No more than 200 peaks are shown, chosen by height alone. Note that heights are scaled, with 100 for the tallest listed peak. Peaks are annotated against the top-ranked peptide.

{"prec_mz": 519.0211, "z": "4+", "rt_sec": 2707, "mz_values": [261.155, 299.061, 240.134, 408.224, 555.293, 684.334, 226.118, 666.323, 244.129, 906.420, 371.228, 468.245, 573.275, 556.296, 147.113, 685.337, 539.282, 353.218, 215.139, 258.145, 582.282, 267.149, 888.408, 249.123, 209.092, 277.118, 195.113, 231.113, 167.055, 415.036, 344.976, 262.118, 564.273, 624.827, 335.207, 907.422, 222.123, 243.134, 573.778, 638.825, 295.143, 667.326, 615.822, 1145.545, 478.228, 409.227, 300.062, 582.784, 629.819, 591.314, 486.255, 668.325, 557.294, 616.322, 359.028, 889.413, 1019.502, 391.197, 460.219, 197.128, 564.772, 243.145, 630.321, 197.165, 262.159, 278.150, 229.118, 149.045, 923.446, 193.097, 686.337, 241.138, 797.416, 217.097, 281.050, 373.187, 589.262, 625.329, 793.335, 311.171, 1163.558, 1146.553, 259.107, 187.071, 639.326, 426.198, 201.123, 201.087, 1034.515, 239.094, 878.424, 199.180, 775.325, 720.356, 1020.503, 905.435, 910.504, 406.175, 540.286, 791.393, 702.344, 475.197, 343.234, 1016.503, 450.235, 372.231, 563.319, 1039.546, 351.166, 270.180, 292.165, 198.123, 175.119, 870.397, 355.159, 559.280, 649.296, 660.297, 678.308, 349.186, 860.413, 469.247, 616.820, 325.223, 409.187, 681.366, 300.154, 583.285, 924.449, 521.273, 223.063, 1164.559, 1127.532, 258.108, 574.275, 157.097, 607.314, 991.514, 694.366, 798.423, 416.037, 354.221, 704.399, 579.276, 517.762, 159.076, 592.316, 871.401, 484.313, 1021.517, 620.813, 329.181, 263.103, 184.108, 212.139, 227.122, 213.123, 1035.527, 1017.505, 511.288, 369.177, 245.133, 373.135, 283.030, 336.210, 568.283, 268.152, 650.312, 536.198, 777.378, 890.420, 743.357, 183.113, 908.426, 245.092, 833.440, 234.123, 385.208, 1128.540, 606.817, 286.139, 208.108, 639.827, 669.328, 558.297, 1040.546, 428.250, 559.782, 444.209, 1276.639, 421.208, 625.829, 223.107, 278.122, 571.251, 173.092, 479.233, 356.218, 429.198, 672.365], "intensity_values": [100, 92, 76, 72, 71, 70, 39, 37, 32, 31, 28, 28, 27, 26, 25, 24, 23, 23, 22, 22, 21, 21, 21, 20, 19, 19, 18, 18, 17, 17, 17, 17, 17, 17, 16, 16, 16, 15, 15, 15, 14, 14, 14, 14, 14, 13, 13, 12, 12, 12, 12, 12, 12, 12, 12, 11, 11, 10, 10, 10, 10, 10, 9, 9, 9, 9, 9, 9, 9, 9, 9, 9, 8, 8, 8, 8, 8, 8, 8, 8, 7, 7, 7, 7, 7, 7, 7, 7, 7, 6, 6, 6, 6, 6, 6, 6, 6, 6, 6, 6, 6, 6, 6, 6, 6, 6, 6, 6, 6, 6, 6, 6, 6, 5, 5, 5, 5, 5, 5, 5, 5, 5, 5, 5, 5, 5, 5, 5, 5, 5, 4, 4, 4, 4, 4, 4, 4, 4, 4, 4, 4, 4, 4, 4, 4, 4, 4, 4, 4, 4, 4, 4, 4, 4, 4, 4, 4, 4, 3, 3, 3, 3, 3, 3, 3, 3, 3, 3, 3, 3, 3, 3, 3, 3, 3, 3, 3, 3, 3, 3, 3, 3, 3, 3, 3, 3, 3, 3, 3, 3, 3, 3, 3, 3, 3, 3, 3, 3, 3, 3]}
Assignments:
147.113  y1 +K
261.155  y2 +N
408.224  y3 +F
555.293  y4 +F
278.150  y4(2+)
684.334  y5 +E
797.416  y6 +I
910.504  y7 +I
1039.546  y8 +E
694.366  y11(2+) +GYK
568.283  y14(3+) +DAE
258.145  b2 +EK
371.228  b3 +L
486.255  b4 +D
743.357  b7 +AEG
906.420  b8 +Y
1034.515  b9 +K
1163.558  b10 +E
582.282  b10(2+)
1276.639  b11 +I
638.825  b11(2+)
243.145  y2-H2O
244.129  y2-NH3
391.197  y3-NH3
666.323  y5-H2O
240.134  b2-H2O
353.218  b3-H2O
468.245  b4-H2O
539.282  b5-H2O
888.408  b8-H2O
1016.503  b9-H2O
1145.545  b10-H2O
573.275  b10-H2O(2+)
629.819  b11-H2O(2+)
343.234  a3
878.424  a8
159.076  internal-DA-CO
173.092  internal-AE-CO
187.071  internal-DA
201.087  internal-AE
201.123  internal-LD-CO
215.139  internal-EI-CO
229.118  internal-LD
234.123  internal-FN-CO
243.134  internal-EI
249.123  internal-EF-CO
258.108  internal-AEG
259.107  internal-EF-H2O
262.118  internal-FN
267.149  internal-FF-CO
277.118  internal-EF
292.165  internal-YK
295.143  internal-FF
300.154  internal-LDA
349.186  internal-GYK
356.218  internal-EII
373.135  internal-DAEG
409.187  internal-FFN
421.208  internal-YKE
428.250  internal-KLDA
429.198  internal-LDAE
478.228  internal-EGYK
484.313  internal-KEII
241.138  b2-H2O iso1
245.133  y2-NH3 iso1
262.159  y2 iso1
268.152  internal-FF-CO iso1
278.122  internal-EF iso1
354.221  b3-H2O iso1
372.231  b3 iso1
409.227  y3 iso1
469.247  b4-H2O iso1
479.233  internal-EGYK iso1
540.286  b5-H2O iso1
556.296  y4 iso1
557.294  y4 iso2
558.297  y4 iso3
573.778  b10-H2O(2+) iso1
574.275  b10-H2O(2+) iso2
582.784  b10(2+) iso1
583.285  b10(2+) iso2
630.321  b11-H2O(2+) iso1
639.326  b11(2+) iso1
639.827  b11(2+) iso2
667.326  y5-H2O iso1
668.325  y5-H2O iso2
669.328  y5-H2O iso3
685.337  y5 iso1
686.337  y5 iso2
798.423  y6 iso1
889.413  b8-H2O iso1
890.420  b8-H2O iso2
907.422  b8 iso1
908.426  b8 iso2
1017.505  b9-H2O iso1
1040.546  y8 iso1
1146.553  b10-H2O iso1
1164.559  b10 iso1
Plausible peptides: {"EKLDAEGYKEIIEFFNK": "99%"}
Theoretical neutral mass: 2072.0466 Da
Precursor error: +4.2 ppm
Protein: Histidine--tRNA ligase (hisS, C7G6Y8)
Protein's organism: Roseburia intestinalis
Neutral mass: 2072.055 Da
Order not shown by the fragments: E1-K2, A5-E6

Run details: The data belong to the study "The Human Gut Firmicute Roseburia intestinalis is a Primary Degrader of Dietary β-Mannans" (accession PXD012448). The sample under study is from Roseburia intestinalis L1-82. Sample details: strain: L1-82; genome: PRJNA30005; medium: YCFA with 0.5% glucose; time: mid-exponential phase. The proteins had been digested by trypsin. Fragment spectra were generated by HCD and measured on Q Exactive.